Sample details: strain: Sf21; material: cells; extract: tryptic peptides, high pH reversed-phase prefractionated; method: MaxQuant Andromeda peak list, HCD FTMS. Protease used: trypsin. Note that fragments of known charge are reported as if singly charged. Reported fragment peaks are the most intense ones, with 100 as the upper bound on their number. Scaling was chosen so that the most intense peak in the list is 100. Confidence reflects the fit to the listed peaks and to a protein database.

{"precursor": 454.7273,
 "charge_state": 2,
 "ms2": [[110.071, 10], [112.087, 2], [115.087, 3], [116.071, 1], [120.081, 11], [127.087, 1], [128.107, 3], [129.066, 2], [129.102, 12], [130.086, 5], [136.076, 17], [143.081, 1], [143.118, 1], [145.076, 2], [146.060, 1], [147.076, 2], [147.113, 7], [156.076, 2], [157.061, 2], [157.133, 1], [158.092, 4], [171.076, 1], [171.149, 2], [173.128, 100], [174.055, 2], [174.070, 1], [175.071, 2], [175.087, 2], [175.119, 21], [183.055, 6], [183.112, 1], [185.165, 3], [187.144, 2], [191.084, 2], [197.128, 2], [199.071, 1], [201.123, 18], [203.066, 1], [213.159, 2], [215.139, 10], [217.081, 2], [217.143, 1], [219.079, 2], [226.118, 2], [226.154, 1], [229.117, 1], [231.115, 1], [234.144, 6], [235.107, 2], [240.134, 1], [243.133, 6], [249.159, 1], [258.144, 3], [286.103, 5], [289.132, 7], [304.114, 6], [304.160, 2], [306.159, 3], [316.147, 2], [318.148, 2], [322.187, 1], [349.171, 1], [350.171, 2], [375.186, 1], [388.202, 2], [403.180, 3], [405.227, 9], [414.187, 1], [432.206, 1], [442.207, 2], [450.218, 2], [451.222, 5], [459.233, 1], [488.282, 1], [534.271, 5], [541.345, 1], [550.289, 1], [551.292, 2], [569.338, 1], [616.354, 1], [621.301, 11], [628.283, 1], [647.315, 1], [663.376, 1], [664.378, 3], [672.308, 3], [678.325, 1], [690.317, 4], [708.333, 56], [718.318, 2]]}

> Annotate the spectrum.
175.12 -> y1, 306.16 -> y2, 405.23 -> y3, 534.27 -> y4, 621.30 -> y5, 708.33 -> y6, 201.12 -> b2, 375.19 -> b4, 158.09 -> y1-NH3, 289.13 -> y2-NH3, 388.20 -> y3-NH3, 690.32 -> y6-H2O, 183.11 -> b2-H2O, 173.13 -> a2, 147.08 -> int(SS-CO), 157.06 -> int(SS-H2O), 175.07 -> int(SS), 199.07 -> int(SE-H2O), 217.08 -> int(SE), 229.12 -> int(EV), 231.12 -> int(VM), 286.10 -> int(SSE-H2O), 304.11 -> int(SSE), 316.15 -> int(SEV), 403.18 -> int(SSEV), 112.09 -> imm. R-NH3

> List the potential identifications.
SLSSEVMR (0.99)

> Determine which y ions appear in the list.
y1, y2, y3, y4, y5 and y6.

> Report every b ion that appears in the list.
b2 and b4.

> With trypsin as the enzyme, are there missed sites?
Count: 0.

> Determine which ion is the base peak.
The peak at m/z 173.128 is assigned to a2, which represents the first 2 residues (SL), charge 1+, minus CO.